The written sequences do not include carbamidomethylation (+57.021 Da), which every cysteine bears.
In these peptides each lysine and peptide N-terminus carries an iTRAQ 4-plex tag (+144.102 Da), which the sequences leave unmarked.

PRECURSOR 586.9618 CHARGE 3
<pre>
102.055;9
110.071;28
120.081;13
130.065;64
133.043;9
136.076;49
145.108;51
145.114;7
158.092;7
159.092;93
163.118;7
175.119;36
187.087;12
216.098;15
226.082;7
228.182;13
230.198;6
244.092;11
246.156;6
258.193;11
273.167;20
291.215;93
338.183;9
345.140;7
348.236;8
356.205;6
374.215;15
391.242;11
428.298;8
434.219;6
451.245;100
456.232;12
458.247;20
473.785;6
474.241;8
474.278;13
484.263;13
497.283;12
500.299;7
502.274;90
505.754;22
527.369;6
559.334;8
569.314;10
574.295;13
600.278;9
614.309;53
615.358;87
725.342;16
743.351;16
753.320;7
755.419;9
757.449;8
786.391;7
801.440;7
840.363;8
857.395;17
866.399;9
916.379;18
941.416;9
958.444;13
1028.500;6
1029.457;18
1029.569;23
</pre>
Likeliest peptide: QTQLWTNEYCK - 99%
Formula: C72[13C]6H119N19[15N]2O23S
Monoisotopic mass: 1757.8650 Da
Bonds covered: 10 of 10
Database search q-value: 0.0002
Precursor neutral mass: 1757.864 Da
Fragment assignments:
<pre>
102.055;9 immonium E
110.071;28 unknown
120.081;13 unknown
130.065;64 unknown
133.043;9 immonium C(cam)
136.076;49 immonium Y
145.108;51 intact tag
145.114;7 unknown
158.092;7 unknown
159.092;93 immonium W
163.118;7 unknown
175.119;36 unknown
187.087;12 unknown
216.098;15 int(TN)
226.082;7 int(NE-H2O)
228.182;13 unknown
230.198;6 unknown
244.092;11 int(NE)
246.156;6 unknown
258.193;11 unknown
273.167;20 b1
291.215;93 y1
338.183;9 unknown
345.140;7 int(TNE)
348.236;8 unknown
356.205;6 b2-H2O
374.215;15 b2
391.242;11 unknown
428.298;8 unknown
434.219;6 y2-NH3
451.245;100 y2
456.232;12 unknown
458.247;20 unknown
473.785;6 unknown
474.241;8 unknown
474.278;13 a3
484.263;13 b3-H2O
497.283;12 unknown
500.299;7 unknown
502.274;90 b3
505.754;22 unknown
527.369;6 unknown
559.334;8 unknown
569.314;10 unknown
574.295;13 unknown
600.278;9 unknown
614.309;53 y3
615.358;87 b4
725.342;16 y4-H2O
743.351;16 y4
753.320;7 unknown
755.419;9 unknown
757.449;8 unknown
786.391;7 unknown
801.440;7 b5
840.363;8 y5-NH3
857.395;17 y5
866.399;9 unknown
916.379;18 unknown
941.416;9 y6-NH3
958.444;13 y6
1028.500;6 unknown
1029.457;18 unknown
1029.569;23 unknown
</pre>

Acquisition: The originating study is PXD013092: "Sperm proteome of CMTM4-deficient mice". Sample origin: Mus musculus. Protease: trypsin. The instrument in this experiment was Q Exactive.